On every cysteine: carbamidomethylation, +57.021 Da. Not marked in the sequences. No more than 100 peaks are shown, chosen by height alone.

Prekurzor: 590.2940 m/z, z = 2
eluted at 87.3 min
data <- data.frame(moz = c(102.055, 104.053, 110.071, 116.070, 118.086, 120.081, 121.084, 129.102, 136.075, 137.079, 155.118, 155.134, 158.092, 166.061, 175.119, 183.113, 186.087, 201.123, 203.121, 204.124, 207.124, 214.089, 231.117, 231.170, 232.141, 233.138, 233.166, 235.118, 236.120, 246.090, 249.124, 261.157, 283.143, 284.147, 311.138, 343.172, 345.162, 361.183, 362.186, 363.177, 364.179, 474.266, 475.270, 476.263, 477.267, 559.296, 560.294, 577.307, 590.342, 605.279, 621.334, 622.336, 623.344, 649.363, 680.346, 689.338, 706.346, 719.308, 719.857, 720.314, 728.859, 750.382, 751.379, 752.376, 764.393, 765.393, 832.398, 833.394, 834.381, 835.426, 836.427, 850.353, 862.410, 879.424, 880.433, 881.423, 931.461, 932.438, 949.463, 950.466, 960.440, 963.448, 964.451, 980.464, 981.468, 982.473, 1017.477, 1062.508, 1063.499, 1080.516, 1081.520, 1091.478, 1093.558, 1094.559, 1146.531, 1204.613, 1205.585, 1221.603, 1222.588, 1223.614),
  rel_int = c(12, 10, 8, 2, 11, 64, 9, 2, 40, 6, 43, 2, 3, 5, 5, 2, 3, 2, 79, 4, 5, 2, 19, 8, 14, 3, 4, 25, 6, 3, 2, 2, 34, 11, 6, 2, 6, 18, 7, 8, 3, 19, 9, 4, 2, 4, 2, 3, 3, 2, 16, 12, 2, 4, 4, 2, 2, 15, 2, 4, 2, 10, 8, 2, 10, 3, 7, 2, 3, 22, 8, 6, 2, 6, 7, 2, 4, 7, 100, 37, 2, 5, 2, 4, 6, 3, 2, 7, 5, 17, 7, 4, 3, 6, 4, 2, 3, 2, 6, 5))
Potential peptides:
1) VMNADRFDLV: about even
2) VMNADRFDIV: about even
These differ only by I and L, which have the same mass.
Measured neutral mass: 1178.573 Da
Peak labels for the first candidate:
- 118.09: y1
- 231.17: y2
- 649.36: y5
- 764.39: y6
- 835.43: y7
- 949.46: y8
- 1080.52: y9
- 231.12: b2
- 345.16: b3
- 834.38: b7
- 1062.51: b9
- 931.46: y8-18
- 932.44: y8-17
- 203.12: a2
- 158.09: internal-NA-28
- 186.09: internal-NA
- 246.09: internal-MN
- 343.17: internal-ADR
- 104.05: imm. M
- 120.08: imm. F
- 121.08: imm. F iso1
- 204.12: a2 iso1
- 765.39: y6 iso1
- 836.43: y7 iso1
- 950.47: y8 iso1
- 1081.52: y9 iso1
Probably mixed in: FYPHQLTEEFIEGR [z=3] - y1 175.12, y2 232.14, b2 311.14, y3 361.18, y4 474.27, y5 621.33, y6 750.38, y7 879.42, y8 980.46, y9 1093.56, y10 1221.60

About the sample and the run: The sample was digested using trypsin. MS instrument: Orbitrap Exploris 480 | fragmentation: HCD.